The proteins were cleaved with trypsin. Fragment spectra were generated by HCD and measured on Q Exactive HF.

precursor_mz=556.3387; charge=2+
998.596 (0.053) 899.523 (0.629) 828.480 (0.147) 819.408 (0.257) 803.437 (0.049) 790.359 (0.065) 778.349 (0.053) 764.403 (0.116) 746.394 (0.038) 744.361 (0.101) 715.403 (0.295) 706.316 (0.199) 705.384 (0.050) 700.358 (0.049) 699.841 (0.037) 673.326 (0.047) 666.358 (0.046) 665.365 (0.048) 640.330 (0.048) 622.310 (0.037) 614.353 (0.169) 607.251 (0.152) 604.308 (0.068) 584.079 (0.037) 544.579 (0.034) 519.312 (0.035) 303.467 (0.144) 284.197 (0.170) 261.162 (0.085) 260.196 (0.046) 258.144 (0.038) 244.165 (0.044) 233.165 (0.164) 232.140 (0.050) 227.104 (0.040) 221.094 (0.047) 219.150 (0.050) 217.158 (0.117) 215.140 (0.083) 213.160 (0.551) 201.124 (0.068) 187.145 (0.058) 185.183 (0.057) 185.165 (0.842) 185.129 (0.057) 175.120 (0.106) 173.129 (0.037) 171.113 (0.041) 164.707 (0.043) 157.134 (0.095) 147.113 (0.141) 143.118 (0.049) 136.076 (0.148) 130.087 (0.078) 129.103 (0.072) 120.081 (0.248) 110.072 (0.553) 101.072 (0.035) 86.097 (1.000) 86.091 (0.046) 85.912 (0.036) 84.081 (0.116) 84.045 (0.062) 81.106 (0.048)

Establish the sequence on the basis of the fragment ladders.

Precursor neutral mass is 1110.663 Da (m/z 556.3387, charge state 2+).

Start at 19.018 (water plus a proton) and follow the y series from the C-terminus:
y1 147.113: +128.095 = K
y2 260.196: +113.083 = L/I
y? 614.353: +354.157 = an open gap
y? 715.403: +101.050 = T
y? 828.480: +113.077 = L/I
y? 899.523: +71.043 = A
y? 998.596: +99.073 = V
Gap between the last y ion and the whole peptide (MH+): 113.07 = L/I

Reading the b ions from the N-terminus, with a proton (1.007) as the start:
b2 213.160: +212.153 = perhaps L/I + V (order unknown)
b3 284.197: +71.037 = A

That gives LVALT{354.157}LK; these steps do not settle the rest. Each L may be isoleucine.

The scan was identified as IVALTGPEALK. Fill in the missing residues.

GPEA weighs 354.154, for the gap of 354.157.
Whole peptide: calculated 1110.665 Da, measured 1110.663.

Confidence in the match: 0.99
Peak assignments: imm L/I at 86.097, a2 at 185.165, y9 at 899.523, b2 at 213.160, y7 at 715.403, b3 at 284.197, y6 at 614.353, y8 at 828.480, y1 at 147.113, imm K-NH3 at 84.081, internal AL-CO at 157.134, internal LT at 215.140, y1-NH3 at 130.087, y1-H2O at 129.103, imm E-H2O at 84.045, internal LT-CO at 187.145, internal AL at 185.129, y10 at 998.596, internal VA-CO at 143.118, y2 at 260.196, internal VA at 171.113, internal PE at 227.104